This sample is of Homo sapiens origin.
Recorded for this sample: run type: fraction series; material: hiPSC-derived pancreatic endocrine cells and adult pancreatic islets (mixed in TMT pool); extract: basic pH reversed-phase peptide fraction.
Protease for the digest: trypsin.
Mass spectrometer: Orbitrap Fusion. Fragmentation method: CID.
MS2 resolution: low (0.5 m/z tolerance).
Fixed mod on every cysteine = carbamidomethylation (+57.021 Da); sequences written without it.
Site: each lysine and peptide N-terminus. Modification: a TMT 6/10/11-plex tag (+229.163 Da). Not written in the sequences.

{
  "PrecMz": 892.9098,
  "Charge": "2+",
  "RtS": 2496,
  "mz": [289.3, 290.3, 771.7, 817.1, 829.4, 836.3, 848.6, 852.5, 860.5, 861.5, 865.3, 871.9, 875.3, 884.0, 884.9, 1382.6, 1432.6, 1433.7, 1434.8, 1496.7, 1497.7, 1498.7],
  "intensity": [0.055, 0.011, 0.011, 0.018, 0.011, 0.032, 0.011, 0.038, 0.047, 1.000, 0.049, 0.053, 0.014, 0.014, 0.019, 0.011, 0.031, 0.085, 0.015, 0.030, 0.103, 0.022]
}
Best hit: M[Oxidation]GQMAMGGAMGIN[Deamidated]NR
Certainty: 10%
Alternatives: MGQMAM[Oxidation]GGAMGIN[Deamidated]NR [10%]; MGQM[Oxidation]AMGGAMGIN[Deamidated]NR [10%]; M[Oxidation]GQ[Deamidated]MAMGGAMGINNR [5%]
Peak labels (top candidate): [(289.3, "y2+"), (1496.7, "b13+")]